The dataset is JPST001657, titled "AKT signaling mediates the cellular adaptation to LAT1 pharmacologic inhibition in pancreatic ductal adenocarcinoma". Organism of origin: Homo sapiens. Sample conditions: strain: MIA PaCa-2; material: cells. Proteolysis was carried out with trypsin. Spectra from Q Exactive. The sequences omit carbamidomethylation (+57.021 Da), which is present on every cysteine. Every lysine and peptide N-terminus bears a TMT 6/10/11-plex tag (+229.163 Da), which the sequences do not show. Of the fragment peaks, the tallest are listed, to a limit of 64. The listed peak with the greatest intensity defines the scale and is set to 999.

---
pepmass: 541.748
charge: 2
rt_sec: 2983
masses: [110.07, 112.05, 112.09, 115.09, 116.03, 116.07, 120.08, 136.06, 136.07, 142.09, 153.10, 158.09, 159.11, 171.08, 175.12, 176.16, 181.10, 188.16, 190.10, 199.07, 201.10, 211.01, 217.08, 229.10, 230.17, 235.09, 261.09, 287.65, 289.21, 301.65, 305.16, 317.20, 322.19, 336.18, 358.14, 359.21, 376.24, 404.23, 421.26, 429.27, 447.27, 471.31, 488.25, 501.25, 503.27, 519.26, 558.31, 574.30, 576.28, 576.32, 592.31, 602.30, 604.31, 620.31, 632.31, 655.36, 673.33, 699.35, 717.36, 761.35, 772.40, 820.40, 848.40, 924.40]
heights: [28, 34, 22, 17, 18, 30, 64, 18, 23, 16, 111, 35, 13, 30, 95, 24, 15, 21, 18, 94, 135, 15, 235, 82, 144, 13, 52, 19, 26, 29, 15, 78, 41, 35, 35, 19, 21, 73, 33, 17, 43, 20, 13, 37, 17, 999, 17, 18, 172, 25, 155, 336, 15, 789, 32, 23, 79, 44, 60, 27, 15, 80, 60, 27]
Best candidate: SSDTPMES (secure, 98%)
Formula: C40[13C]4H72N9[15N]O19S
Calculated monoisotopic mass: 1081.4800 Da
Bonds covered: 6 of 7
Taxon: Homo sapiens
Stretches of unproven order: E7-S8
Assigned peaks:
235.09,y(2)
317.20,b(1)
404.23,b(2)
519.26,b(3)
620.31,b(4)
717.36,b(5)
848.40,b(6)
217.08,y(2)-H2O
501.25,b(3)-H2O
602.30,b(4)-H2O
699.35,b(5)-H2O
289.21,a(1)
376.24,a(2)
592.31,a(4)
820.40,a(6)
201.10,int PM-CO
229.10,int PM
261.09,int ME
358.14,int PME
230.17,tag ion